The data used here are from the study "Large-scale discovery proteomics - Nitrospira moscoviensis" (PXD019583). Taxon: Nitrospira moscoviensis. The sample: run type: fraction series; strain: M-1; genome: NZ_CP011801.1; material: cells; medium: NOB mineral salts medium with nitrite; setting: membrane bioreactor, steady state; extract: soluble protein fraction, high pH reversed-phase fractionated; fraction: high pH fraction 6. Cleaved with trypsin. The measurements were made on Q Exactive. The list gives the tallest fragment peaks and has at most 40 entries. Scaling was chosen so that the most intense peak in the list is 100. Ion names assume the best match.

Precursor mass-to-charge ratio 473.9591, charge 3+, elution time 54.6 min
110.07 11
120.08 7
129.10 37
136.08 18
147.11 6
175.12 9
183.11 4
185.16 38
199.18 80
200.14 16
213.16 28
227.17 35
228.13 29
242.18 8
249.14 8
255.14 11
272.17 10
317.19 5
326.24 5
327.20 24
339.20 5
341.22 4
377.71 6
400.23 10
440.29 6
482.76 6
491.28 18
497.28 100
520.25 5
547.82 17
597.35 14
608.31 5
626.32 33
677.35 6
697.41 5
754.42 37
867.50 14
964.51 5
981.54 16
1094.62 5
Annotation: y1 +R 175.12 | y2 +P 272.17 | y4 +GA 400.23 | y5 +P 497.28 | y5²⁺ 249.14 | y6 +E 626.32 | y7 +K 754.42 | y7²⁺ 377.71 | y8 +L 867.50 | y9 +N 981.54 | y9²⁺ 491.28 | y10 +L 1094.62 | y10²⁺ 547.82 | y11²⁺ +V 597.35 | b2 +LL 227.17 | b3 +V 326.24 | y2-NH3 255.14 | y6-H2O 608.31 | y9-NH3 964.51 | y9-NH3²⁺ 482.76 | a2 199.18 | int. LV-CO 185.16 | int. LN-CO 200.14 | int. LV 213.16 | int. LN 228.13 | int. LK 242.18 | int. VLN 327.20 | int. LNL 341.22 | int. LVLN 440.29
Suggested sequence: LLVLNLKEPGAPR (near certain, 99%)
Modified residues: none | Chemical formula: C65H114N18O17 | Precursor error: -3.8 ppm | Source protein: NAD-dependent aldehyde dehydrogenase (NITMOv2_4299, A0A0K2GIB6) | Residues: 468-480 | Measured neutral mass: 1418.855 Da